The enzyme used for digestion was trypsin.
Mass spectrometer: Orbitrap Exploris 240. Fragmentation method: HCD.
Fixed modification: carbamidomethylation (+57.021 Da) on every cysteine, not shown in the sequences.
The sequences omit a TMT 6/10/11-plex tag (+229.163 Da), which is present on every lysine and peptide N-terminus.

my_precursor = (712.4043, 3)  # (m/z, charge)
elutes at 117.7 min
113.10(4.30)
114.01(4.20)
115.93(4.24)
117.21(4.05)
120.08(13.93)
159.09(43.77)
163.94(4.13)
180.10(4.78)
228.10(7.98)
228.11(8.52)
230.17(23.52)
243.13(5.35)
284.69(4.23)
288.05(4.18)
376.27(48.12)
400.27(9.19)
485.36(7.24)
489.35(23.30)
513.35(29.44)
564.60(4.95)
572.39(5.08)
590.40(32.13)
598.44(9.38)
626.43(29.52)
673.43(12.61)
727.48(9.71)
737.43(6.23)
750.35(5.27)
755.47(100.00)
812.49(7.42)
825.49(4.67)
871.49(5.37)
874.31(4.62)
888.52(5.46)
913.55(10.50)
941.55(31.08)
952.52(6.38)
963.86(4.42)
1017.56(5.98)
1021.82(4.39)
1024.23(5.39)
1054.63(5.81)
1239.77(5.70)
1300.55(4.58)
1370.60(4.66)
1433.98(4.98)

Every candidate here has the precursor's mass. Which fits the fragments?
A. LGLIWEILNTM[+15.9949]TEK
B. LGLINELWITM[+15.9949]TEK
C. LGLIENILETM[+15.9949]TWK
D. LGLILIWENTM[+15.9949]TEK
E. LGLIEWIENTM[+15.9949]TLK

Choice E, LGLIEWIENTM[+15.9949]TLK.

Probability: 0.99
Assignments:
W immonium	159.09
cleaved tag	230.17
internal IE	243.13
y(1)+	376.27
b(2)+	400.27
a(3)+	485.36
y(2)+	489.35
b(3)+	513.35
y(3)-H2O+	572.39
y(3)+	590.40
a(4)+	598.44
b(4)+	626.43
y(4)-CH4SO+	673.43
a(5)+	727.48
y(4)+	737.43
b(5)+	755.47
y(6)-CH4SO+	888.52
a(6)+	913.55
b(6)+	941.55
y(6)+	952.52
y(7)-CH4SO+	1017.56
b(7)+	1054.63